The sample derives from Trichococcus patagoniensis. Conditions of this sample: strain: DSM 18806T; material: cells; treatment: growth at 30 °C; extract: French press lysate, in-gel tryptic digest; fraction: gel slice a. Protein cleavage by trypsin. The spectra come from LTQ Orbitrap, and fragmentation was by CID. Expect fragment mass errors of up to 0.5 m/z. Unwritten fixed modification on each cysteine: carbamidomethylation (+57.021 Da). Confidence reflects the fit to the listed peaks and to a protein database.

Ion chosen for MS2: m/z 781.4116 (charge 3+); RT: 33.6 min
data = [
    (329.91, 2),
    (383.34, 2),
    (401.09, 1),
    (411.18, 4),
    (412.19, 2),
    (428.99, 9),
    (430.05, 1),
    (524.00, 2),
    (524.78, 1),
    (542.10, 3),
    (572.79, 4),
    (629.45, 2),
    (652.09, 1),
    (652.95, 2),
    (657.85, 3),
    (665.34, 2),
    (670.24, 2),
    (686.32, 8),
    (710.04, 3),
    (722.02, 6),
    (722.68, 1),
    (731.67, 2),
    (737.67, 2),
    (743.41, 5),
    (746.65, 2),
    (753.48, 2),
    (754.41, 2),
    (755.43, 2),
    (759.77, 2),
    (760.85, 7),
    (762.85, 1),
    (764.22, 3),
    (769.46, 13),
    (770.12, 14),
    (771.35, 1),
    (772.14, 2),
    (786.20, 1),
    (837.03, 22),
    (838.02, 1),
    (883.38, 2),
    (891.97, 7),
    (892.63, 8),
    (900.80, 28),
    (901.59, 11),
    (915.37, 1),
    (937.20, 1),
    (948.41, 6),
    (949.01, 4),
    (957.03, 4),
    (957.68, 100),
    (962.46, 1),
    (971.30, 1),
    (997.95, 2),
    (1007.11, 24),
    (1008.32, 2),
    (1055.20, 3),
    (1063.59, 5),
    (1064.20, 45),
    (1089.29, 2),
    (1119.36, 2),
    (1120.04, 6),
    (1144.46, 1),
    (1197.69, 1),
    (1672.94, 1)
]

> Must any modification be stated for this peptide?
No modification to report.

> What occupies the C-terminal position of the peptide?
K, that is, lysine.

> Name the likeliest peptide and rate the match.
NTNVIQTEAGGITQHIGAYQVK
How sure: 0.99
Alternatives: none close

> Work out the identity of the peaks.
y(6)	665.34
y(10)^2	572.79
y(12)^2	657.85
y(13)^2	686.32
y(14)^2	722.02
y(16)^2	837.03
y(17)^2	900.80
y(18)^2	957.68
y(19)^2	1007.11
y(20)^2	1064.20
y(20)^3	710.04
b(4)	428.99
b(5)	542.10
y(17)-H2O^2	891.97
y(18)-H2O^2	948.41
y(20)-H2O^2	1055.20
b(4)-H2O	411.18
b(8)-NH3	883.38
b(4) isotope	430.05

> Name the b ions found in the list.
b4 and b5.

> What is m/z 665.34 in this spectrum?
m/z 665.34 corresponds to y(6), i.e. the last 6 residues (GAYQVK), charge 1+.

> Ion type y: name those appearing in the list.
y6, y10, y12, y13, y14, y16, y17, y18, y19 and y20.

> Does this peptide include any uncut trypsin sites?
None.